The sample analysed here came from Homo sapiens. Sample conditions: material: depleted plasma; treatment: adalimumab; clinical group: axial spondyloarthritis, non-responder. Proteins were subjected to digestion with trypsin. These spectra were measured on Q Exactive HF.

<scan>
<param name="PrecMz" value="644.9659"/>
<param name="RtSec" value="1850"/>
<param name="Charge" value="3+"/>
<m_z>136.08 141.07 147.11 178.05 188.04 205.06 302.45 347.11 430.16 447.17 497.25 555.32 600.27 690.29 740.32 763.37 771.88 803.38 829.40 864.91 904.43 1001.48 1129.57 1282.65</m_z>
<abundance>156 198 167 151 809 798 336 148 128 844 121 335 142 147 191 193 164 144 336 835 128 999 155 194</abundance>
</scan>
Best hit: GM(ox)ADQDGLKPTIDKPSED
Confidence: 99%
Modifications: oxidation on M2 | Molecular formula: C79H129N21O33S | Precursor error: -1.2 ppm | Source protein: Inter-alpha-trypsin inhibitor heavy chain H1 (ITIH1, P19827) | Residues: 613-630 | Cleavage: one end was not made by the enzyme
Matched peaks: b2-CH4SO+ 141.07 | b2+ 205.06 | y4+ 447.17 | int(PTIDK) 555.32 | y6+ 690.29 | b8-CH4SO+ 740.32 | y14-NH3++ 763.37 | y14++ 771.88 | y7+ 803.38 | y15++ 829.40 | y16++ 864.91 | y8+ 904.43 | y9+ 1001.48 | y10+ 1129.57 | y12-NH3+ 1282.65